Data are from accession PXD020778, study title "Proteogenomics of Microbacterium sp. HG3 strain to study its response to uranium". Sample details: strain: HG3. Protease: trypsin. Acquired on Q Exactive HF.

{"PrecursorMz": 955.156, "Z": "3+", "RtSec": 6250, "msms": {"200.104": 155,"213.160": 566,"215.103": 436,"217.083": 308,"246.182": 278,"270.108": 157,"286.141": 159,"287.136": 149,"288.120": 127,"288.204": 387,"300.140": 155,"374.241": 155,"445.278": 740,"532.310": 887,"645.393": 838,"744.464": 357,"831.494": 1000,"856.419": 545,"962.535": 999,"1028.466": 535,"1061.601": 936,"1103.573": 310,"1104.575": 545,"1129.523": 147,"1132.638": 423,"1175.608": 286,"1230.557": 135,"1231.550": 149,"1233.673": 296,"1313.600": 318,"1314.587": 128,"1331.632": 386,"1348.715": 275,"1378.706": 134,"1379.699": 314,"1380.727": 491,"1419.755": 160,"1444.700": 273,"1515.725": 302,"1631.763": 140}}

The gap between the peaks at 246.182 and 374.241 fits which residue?
The residue matching the gap of 128.059 is glutamine (Q), residue mass 128.059.

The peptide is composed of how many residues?
Peptide length = 28 residues.

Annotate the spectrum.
{"246.18": "y2", "374.24": "y3", "445.28": "y4", "532.31": "y5", "645.39": "y6", "744.46": "y7", "831.49": "y8", "962.54": "y9", "1061.60": "y10", "1132.64": "y11", "1348.72": "y13", "1419.76": "y14", "215.10": "b2", "286.14": "b3", "856.42": "b8", "1028.47": "b10", "1129.52": "b11", "1230.56": "b12", "1444.70": "b14", "1515.73": "b15", "1313.60": "b13-18", "1314.59": "b13-17", "200.10": "internal AQ", "213.16": "internal VI", "217.08": "internal DT", "270.11": "internal ADT-18", "287.14": "internal SAQ", "288.12": "internal ADT", "1231.55": "b12 iso1"}

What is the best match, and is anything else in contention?
  DVAEGREVGDTTTLADTAVMSVISAQVK (strong, 90%)

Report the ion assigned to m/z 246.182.
The ion observed at m/z 246.182 is y2. It represents the last 2 residues (VK), charge 1+.

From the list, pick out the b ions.
b2, b3, b8, b10, b11, b12, b14 and b15.